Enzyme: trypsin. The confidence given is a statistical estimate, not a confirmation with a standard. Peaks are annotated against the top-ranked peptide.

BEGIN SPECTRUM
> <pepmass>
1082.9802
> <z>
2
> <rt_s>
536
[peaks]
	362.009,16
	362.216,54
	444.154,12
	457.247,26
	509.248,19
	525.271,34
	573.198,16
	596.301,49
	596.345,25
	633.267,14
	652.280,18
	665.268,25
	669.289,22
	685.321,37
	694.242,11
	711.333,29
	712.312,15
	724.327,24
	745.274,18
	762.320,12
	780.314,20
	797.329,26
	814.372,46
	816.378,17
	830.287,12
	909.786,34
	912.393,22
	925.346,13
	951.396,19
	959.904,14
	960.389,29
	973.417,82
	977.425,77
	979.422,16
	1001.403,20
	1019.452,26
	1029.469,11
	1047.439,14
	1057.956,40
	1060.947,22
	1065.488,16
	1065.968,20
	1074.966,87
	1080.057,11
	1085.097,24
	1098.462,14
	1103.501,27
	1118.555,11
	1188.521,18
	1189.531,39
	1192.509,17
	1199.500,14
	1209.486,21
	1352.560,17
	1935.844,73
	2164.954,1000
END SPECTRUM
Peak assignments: {"y4": 525.271, "y5": 596.301, "y6": 711.333, "y8": 973.417, "y10": 1188.521, "y16": 1935.844, "b4": 457.247, "b6": 685.321, "b7": 814.372, "b8": 977.425, "b10": 1192.509, "y16-17^2": 959.904, "b7-17": 797.329, "b8-17": 960.389, "b9-17": 1047.439, "parent": 2164.954}
Possible identities:
1) TQINNNEYSQDFDAYNTK 99%
PTMs: none
Theoretical neutral mass: 2163.9345 Da
Mass error: +5.2 ppm
Explained intensity: 64%
Backbone bonds with an ion: 9 of 17
Measured neutral mass: 2163.946 Da